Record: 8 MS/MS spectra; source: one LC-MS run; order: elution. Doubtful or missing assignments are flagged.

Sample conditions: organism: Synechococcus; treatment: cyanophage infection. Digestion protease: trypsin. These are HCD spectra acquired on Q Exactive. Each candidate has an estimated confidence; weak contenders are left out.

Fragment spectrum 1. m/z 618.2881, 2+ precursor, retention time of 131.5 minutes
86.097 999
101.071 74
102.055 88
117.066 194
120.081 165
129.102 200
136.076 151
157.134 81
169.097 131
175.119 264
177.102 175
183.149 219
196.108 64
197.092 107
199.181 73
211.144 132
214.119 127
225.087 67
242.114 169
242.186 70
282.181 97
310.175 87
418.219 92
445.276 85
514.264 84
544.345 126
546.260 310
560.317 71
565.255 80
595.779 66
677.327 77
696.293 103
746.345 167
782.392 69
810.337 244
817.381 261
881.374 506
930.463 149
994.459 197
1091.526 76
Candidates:
#1 (cam)-SPIANMM(ox)GWR (confidence 0.75)
Ion assignments: 86.097 [Imm-L/I]; 117.066 [a(1)]; 175.119 [y(1)]; 183.149 [internal PI-CO]; 211.144 [internal PI]; 214.119 [a(2)]; 242.114 [b(2)]; 282.181 [internal PIA]; 418.219 [y(3)]; 514.264 [y(9)-CH4SO++]; 546.260 [y(9)++]; 565.255 [y(4)]; 696.293 [y(5)]; 746.345 [y(6)-CH4SO]; 810.337 [y(6)]; 817.381 [y(7)-CH4SO]; 881.374 [y(7)]; 930.463 [y(8)-CH4SO]; 994.459 [y(8)]

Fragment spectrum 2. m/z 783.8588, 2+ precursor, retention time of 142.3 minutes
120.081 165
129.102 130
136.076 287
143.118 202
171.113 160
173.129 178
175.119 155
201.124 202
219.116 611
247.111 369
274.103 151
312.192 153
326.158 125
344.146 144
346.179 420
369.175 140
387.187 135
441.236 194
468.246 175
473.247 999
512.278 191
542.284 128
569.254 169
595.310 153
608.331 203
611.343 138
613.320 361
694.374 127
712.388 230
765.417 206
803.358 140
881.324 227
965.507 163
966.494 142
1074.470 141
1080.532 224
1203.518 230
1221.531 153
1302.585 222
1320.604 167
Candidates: none found

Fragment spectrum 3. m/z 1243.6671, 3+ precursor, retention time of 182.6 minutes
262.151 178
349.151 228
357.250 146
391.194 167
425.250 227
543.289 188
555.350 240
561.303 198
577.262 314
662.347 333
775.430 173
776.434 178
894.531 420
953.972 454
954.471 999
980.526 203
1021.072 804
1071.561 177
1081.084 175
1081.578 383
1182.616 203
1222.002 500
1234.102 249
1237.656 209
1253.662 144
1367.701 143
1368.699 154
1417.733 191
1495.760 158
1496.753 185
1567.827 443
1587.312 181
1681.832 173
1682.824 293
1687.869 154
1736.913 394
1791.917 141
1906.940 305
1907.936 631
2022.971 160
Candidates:
#1 RTGLDALIAC(cam)PANTLPAQKPEAEGM(ox)VIPIEPTPLK as its M+1 isotope (confidence 0.60)
Ion assignments: 357.250 [y(3)]; 425.250 [internal PAQK]; 543.289 [b(5)]; 555.350 [y(5)]; 894.531 [y(8)]; 1071.561 [b(10)]; 1081.084 [y(20)++]; 1081.578 [y(20)++ M+1]; 1222.002 [prec-CH4SO+++]; 1237.656 [prec-NH3+++]; 1417.733 [b(27)++]; 1567.827 [b(15)]; 1587.312 [b(30)++]; 1736.913 [y(16)]

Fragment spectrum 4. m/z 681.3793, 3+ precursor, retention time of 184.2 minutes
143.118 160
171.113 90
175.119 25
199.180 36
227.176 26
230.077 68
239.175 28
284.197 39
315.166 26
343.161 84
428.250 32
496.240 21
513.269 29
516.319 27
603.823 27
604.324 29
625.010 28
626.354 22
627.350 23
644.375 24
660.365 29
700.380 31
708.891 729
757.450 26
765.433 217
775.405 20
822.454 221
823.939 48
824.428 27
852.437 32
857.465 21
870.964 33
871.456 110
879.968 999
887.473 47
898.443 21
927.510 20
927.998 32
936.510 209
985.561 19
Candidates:
#1 GLIN(deam)NLPLYRPGISPNFR (confidence 0.95)
Ion assignments: 143.118 [a(2)]; 171.113 [b(2)]; 175.119 [y(1)]; 199.180 [internal LI-CO]; 227.176 [internal LI]; 230.077 [internal N(deam)N]; 284.197 [b(3)]; 343.161 [internal IN(deam)N]; 496.240 [b(5)-NH3]; 513.269 [b(5)]; 603.823 [y(10)++]; 604.324 [y(10)++ M+1]; 626.354 [b(6)]; 660.365 [y(11)++]; 700.380 [y(12)-NH3++]; 708.891 [y(12)++]; 765.433 [y(13)++]; 822.454 [y(14)++]; 870.964 [y(15)-H2O++]; 871.456 [y(15)-NH3++]; 879.968 [y(15)++]; 887.473 [y(8)]; 927.510 [y(16)-H2O++]; 927.998 [y(16)-NH3++]; 936.510 [y(16)++]

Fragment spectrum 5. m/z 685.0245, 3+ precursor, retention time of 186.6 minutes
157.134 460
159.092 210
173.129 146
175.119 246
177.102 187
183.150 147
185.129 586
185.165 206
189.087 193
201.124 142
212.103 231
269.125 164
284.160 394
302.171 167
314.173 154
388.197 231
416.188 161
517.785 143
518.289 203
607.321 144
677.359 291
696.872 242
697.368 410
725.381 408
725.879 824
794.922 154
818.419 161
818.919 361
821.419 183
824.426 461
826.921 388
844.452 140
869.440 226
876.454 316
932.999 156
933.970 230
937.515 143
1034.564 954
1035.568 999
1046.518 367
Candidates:
#1 STLVNELLHPALEN(deam)GLGM(ox)K (confidence 0.45)
Ion assignments: 189.087 [b(2)]; 284.160 [b(3)-H2O]; 302.171 [b(3)]; 794.922 [y(15)-CH4SO++]; 826.921 [y(15)++]; 844.452 [y(16)-CH4SO++]; 876.454 [y(16)++]; 932.999 [y(17)++]; 1046.518 [y(10)]

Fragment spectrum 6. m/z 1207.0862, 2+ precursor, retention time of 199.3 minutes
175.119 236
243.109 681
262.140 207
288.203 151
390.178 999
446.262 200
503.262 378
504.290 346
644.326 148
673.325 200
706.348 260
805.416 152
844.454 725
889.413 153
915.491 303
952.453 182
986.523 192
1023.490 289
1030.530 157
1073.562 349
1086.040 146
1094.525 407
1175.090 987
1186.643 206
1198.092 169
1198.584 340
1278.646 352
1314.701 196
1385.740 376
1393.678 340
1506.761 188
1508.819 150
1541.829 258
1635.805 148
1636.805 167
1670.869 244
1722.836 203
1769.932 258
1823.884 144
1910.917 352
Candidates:
#1 (cam)-GQFISTSEIDALAAM(ox)VSDSNKR (confidence 0.75)
Ion assignments: 175.119 [y(1)]; 243.109 [b(2)]; 390.178 [b(3)]; 503.262 [b(4)]; 504.290 [y(4)]; 673.325 [b(6)-H2O]; 706.348 [y(6)]; 805.416 [y(7)]; 889.413 [b(8)-H2O]; 952.453 [y(8)]; 1023.490 [y(9)]; 1030.530 [y(10)-CH4SO]; 1086.040 [y(20)++]; 1094.525 [y(10)]; 1175.090 [prec-CH4SO++]; 1198.092 [prec-H2O++]; 1198.584 [prec-NH3++]; 1278.646 [y(12)]; 1393.678 [y(13)]; 1506.761 [y(14)]; 1635.805 [y(15)]; 1636.805 [y(15) M+1]; 1722.836 [y(16)]; 1823.884 [y(17)]; 1910.917 [y(18)]

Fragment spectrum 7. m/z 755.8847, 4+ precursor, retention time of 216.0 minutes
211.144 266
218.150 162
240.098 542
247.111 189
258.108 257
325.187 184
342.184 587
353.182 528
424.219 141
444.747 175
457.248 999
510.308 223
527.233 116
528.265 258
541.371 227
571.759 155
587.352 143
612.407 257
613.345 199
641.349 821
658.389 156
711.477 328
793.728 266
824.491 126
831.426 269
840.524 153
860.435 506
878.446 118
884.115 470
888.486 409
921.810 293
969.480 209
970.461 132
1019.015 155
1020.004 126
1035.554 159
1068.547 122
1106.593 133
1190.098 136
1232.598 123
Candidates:
#1 EQLASLGGEVVGEDYLPLGNTEVAPIIAK, carrying a calcium ion in place of two protons (+37.947 Da) at an undetermined site (confidence 0.40)
Ion assignments: 218.150 [y(2)]; 240.098 [b(2)-H2O]; 258.108 [b(2)]; 353.182 [b(3)-H2O]; 424.219 [b(4)-H2O]; 541.371 [y(5)]; 612.407 [y(6)]; 711.477 [y(7)]; 840.524 [y(8)]; 969.480 [y(18)++]; 1019.015 [y(19)++]; 1068.547 [y(20)++]; 1190.098 [y(23)++]

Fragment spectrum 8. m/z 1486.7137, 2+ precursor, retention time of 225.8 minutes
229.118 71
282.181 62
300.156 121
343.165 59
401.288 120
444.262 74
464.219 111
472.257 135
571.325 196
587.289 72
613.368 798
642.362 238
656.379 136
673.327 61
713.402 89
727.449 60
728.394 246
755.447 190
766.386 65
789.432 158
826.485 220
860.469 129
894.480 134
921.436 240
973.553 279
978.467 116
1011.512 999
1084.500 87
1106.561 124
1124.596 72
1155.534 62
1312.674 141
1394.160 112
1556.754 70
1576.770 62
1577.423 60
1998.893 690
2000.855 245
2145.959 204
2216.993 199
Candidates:
#1 ALPLGGFVAFPDDDEDSTIPADDPDLLR as its M+1 isotope (confidence 0.90)
Ion assignments: 229.118 [internal DL]; 282.181 [b(3)]; 401.288 [y(3)]; 472.257 [internal PLGGF]; 571.325 [internal PLGGFV]; 613.368 [y(5)]; 656.379 [b(7)]; 727.449 [a(8)]; 728.394 [y(6)]; 755.447 [b(8)]; 826.485 [b(9)]; 973.553 [b(10)]; 1011.512 [y(9)]; 1124.596 [y(10)]; 1312.674 [y(12)]; 1394.160 [y(26)++]; 1556.754 [y(14)]; 1998.893 [y(18)]; 2145.959 [y(19)]; 2216.993 [y(20)]